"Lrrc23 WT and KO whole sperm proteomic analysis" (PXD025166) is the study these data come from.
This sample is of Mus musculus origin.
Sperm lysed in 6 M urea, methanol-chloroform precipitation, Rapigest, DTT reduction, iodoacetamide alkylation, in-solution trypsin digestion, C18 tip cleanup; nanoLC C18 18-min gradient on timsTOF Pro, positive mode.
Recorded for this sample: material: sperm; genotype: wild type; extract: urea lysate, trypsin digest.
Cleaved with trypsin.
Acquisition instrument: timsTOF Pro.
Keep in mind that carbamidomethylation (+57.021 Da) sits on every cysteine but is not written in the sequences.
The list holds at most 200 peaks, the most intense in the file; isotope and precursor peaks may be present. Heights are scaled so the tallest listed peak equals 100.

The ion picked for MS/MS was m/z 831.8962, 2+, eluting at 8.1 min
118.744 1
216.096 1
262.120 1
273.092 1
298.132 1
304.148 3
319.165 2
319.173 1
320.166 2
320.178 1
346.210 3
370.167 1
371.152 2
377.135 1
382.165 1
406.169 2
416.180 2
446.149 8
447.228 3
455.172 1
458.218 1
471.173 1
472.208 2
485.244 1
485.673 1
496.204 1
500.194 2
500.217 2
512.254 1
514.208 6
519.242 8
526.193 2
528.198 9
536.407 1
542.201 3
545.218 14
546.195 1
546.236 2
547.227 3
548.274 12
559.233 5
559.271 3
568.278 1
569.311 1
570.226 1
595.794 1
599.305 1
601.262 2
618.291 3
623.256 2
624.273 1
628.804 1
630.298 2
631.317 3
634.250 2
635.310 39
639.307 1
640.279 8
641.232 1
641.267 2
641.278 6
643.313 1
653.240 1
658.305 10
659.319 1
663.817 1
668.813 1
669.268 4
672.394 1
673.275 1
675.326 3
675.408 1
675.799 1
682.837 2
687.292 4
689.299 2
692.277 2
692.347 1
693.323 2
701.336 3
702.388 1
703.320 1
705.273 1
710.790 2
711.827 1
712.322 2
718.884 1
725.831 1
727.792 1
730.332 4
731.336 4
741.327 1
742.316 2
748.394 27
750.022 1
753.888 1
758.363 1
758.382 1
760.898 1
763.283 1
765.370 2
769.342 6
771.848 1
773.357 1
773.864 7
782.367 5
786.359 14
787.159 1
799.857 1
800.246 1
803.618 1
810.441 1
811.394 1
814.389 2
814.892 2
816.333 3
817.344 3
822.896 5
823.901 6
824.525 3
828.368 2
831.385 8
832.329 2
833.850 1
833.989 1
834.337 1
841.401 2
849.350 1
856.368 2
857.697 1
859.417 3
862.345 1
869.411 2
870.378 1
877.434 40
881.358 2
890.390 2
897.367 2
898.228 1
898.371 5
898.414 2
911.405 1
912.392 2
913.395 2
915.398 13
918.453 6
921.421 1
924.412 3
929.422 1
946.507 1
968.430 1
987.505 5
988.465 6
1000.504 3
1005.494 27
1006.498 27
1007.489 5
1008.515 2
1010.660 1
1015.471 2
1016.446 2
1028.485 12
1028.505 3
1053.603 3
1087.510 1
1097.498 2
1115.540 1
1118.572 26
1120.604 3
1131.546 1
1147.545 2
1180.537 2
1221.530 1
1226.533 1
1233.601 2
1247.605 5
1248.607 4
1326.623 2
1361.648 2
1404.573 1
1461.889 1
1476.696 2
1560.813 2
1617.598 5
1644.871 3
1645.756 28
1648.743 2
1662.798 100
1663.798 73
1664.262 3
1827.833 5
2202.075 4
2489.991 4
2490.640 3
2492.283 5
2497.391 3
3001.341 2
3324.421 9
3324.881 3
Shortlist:
  VSDNELQELSTQGSR - 99%
Mods: none; Calculated mass: 1661.7857 Da; Precursor error: -4.7 ppm; Backbone bonds with an ion: 12 of 14; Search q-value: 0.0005; Protein match: Clusterin (Clu, Q06890); Position in protein: 25-39; Order not fixed by the main ion series: G13-R15
Peak annotations:
- 319.173: y3
- 447.228: y4
- 548.274: y5
- 635.310: y6
- 748.394: y7
- 877.434: y8
- 1005.494: y9
- 1118.572: y10
- 1247.605: y11
- 1361.648: y12
- 1476.696: y13
- 782.367: y14^2
- 416.180: b4
- 545.218: b5
- 658.305: b6
- 786.359: b7
- 915.398: b8
- 1028.485: b9
- 618.291: y6-17
- 859.417: y8-18
- 988.465: y9-17
- 730.332: y13-17^2
- 773.357: y14-18^2
- 773.864: y14-17^2
- 528.198: b5-17
- 640.279: b6-18
- 641.267: b6-17
- 769.342: b7-17
- 898.371: b8-17
- 1097.498: b10-18
- 1326.623: b12-18
- 758.363: a7
- 822.896: parent-18^2
- 446.149: SDNE internal
- 641.278: b6-18 13C
- 1006.498: y9 13C
- 1248.607: y11 13C